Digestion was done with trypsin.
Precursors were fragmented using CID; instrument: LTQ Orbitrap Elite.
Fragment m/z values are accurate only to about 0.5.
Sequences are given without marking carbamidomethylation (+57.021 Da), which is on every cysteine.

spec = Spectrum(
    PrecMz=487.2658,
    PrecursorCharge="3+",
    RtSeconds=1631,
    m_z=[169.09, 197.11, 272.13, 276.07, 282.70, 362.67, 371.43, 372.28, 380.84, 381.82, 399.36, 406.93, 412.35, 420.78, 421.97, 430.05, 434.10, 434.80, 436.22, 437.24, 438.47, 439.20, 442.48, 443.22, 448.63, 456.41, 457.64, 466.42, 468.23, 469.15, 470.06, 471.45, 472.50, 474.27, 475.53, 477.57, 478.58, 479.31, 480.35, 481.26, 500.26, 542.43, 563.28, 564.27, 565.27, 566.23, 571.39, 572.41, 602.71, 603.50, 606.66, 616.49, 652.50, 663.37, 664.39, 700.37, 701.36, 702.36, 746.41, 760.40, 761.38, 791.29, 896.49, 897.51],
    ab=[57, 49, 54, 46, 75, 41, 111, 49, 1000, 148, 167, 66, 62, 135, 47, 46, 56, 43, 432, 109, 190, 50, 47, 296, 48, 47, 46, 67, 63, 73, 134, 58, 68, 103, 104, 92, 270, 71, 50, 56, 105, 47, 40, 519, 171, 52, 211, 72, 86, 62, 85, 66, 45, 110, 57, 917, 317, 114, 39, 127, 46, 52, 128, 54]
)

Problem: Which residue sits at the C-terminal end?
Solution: It is arginine (R).

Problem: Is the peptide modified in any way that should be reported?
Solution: Nope.

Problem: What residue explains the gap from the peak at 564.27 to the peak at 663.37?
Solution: Observed 99.10, residue mass 99.07, matched to valine (V).

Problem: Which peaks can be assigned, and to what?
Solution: 436.22: y3, 564.27: y4, 663.37: y5, 760.40: y6, 380.84: y6^2+, 602.71: y10^2+, 500.26: b4, 571.39: b5, 700.37: b6, 399.36: b7^2+, 896.49: b8, 563.28: b10^2+, 437.24: y3 isotope, 565.27: y4 isotope, 572.41: b5 isotope, 664.39: y5 isotope, 701.36: b6 isotope, 761.38: y6 isotope, 897.51: b8 isotope

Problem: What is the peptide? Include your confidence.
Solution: VRMLAEPVKTCR
Certainty: 0.99
Lower-ranked matches: none close

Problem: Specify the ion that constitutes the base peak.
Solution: m/z 380.84 represents y6^2+, namely the last 6 residues (PVKTCR), charge 2+.

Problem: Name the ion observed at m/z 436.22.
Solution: The peak at m/z 436.22 belongs to y3, i.e. the last 3 residues (TCR), charge 1+.

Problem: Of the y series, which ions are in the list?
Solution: y3, y4, y5, y6 and y10.